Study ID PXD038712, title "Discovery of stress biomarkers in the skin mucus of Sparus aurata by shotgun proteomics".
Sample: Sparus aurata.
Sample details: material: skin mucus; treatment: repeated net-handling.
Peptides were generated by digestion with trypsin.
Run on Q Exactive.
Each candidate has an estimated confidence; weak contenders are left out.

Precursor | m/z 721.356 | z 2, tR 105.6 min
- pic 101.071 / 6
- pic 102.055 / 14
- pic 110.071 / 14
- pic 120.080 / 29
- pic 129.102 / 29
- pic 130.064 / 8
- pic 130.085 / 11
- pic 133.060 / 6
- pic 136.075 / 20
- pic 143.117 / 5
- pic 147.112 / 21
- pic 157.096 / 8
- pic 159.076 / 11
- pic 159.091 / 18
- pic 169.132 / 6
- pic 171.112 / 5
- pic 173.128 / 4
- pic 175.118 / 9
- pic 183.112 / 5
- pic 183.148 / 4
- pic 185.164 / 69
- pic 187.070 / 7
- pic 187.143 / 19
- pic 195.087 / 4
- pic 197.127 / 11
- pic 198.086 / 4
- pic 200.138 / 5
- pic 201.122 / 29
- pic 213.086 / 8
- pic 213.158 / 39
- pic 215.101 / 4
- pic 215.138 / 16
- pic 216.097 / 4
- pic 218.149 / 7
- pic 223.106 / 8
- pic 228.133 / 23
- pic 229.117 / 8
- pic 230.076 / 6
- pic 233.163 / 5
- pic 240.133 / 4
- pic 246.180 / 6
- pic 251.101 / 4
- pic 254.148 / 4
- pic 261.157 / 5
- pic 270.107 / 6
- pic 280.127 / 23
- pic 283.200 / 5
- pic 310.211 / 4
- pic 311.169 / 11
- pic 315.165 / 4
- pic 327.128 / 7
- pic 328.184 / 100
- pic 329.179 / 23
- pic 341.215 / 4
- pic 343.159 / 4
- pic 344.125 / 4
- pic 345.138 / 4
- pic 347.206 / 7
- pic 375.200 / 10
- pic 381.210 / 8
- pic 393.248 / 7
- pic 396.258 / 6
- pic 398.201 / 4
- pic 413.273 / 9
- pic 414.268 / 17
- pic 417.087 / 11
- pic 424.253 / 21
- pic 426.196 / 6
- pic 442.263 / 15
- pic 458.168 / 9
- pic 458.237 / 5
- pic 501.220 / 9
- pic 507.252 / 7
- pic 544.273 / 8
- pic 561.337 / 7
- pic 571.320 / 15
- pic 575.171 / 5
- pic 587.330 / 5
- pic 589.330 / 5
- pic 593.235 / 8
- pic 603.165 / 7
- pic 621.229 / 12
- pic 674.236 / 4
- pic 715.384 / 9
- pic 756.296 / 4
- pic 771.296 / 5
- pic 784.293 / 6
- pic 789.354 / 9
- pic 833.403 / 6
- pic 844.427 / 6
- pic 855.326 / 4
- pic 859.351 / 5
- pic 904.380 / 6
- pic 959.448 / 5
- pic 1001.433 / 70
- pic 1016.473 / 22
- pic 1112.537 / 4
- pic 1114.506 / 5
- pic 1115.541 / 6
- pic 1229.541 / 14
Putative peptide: LVDIPDMNYYAK
Estimated confidence: 0.99
Lower-ranked matches: none
PTMs: none | Elemental formula: C66H100N14O20S | Bond coverage: 9 of 11 | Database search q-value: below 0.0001 | Organism: Sparus aurata | Order not fixed by the main ion series: L1-V2, M7-N8
Ions assigned: 147.112 y(1), 218.149 y(2), 381.210 y(3), 544.273 y(4), 789.354 y(6), 904.380 y(7), 1001.433 y(8), 501.220 y(8)++, 1114.506 y(9), 1229.541 y(10), 213.158 b(2), 328.184 b(3), 129.102 y(1)-H2O, 130.085 y(1)-NH3, 200.138 y(2)-H2O, 201.122 y(2)-NH3, 185.164 a(2), 344.125 internal PDM, 458.168 internal PDMN, 621.229 internal PDMNY, 784.293 internal PDMNYY, 136.075 imm. Y